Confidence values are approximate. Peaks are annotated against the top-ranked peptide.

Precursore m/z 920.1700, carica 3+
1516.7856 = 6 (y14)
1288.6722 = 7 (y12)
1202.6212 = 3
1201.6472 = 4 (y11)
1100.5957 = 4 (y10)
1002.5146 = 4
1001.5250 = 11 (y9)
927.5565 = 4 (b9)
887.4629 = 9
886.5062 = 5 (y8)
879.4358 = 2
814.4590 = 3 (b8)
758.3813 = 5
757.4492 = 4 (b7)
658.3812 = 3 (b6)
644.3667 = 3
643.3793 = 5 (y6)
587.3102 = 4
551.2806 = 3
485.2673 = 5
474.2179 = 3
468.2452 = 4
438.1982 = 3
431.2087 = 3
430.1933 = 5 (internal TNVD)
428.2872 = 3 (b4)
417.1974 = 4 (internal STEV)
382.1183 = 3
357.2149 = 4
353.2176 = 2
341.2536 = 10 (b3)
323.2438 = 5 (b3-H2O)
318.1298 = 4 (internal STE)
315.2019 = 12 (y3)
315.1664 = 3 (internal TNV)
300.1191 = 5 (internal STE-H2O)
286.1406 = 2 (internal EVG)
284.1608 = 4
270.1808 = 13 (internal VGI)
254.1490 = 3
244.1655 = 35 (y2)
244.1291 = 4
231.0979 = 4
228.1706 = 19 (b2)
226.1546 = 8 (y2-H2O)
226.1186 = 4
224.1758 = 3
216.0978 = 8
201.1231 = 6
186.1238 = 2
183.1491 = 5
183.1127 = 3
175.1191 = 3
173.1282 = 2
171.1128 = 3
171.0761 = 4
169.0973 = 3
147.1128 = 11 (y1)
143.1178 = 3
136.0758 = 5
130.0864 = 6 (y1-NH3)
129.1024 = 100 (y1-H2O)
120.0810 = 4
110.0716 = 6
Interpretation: VKISTEVGITNVDLSTVDKDQSIAPK selected as M+1, 0.90
Formula: C119H205N31O43; Theoretical neutral mass: 2756.4808 Da; Share of listed intensity explained: 69%; Backbone bonds with an ion: 17 of 25; Source protein: Dolichyl-diphosphooligosaccharide--protein glycosyltransferase subunit 2 (RPN2, P04844); Protein positions: 367-392; Protein's organism: Homo sapiens; Neutral mass: 2757.488 Da (M+1 peak); Order taken from the database: V1-K2, T5-E6, T10-V12, D13-L14, K19-D20, Q21-I23

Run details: Organism: Homo sapiens. Sample conditions: material: peripheral blood mononuclear cells; treatment: inflammatory stimulation; extract: cytoplasmic protein fraction; method: Q Exactive, shotgun LC-MS/MS. The proteins underwent trypsin digestion. The fragmentation method was HCD.